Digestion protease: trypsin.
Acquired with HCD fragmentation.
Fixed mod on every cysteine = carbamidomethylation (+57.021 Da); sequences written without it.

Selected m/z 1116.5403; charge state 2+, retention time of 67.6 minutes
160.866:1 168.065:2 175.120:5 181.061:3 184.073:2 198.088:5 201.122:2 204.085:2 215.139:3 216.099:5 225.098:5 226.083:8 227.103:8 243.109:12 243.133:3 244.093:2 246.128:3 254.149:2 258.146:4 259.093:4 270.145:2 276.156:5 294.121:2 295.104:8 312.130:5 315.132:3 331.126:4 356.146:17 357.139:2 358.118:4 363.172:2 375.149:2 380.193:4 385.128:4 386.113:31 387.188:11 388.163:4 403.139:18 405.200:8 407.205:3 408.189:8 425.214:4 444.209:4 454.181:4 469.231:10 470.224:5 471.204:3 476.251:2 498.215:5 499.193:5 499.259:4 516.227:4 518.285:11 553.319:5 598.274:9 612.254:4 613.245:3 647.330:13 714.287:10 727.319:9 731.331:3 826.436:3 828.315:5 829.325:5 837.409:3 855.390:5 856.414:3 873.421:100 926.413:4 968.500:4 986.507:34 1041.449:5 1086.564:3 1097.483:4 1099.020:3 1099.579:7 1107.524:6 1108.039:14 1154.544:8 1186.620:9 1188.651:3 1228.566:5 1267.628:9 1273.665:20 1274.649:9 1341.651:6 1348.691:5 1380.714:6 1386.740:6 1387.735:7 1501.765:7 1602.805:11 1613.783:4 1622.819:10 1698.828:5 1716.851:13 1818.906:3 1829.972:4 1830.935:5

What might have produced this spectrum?
QNCINTDLSSILPEELEEK 99%

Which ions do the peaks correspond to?
y2	276.156
y3	405.200
y4	518.285
y5	647.330
y7	873.421
y8	986.507
y9	1099.579
y10	1186.620
y11	1273.665
y12	1386.740
y13	1501.765
y14	1602.805
y15	1716.851
y16	1829.972
b2	243.109
b3	403.139
b4	516.227
y2-H2O	258.146
y3-H2O	387.188
y8-H2O	968.500
y15-H2O	1698.828
b2-H2O	225.098
b2-NH3	226.083
b3-H2O	385.128
b3-NH3	386.113
b4-H2O	498.215
b4-NH3	499.193
b5-H2O	612.254
b5-NH3	613.245
b6-NH3	714.287
b7-NH3	829.325
b11-H2O	1228.566
b12-H2O	1341.651
a3	375.149
precursor-H2O(2+)	1107.524
precursor-NH3(2+)	1108.039
int. NT-H2O	198.088
int. LS	201.122
int. EL-CO	215.139
int. NT	216.099
int. PE	227.103
int. EL	243.133
int. EE	259.093
int. NTD	331.126
int. PEE	356.146
int. NCI	388.163
int. INTD	444.209
int. LPEE	469.231
int. PEELE	598.274
int. PEELEE	727.319
y12+i	1387.735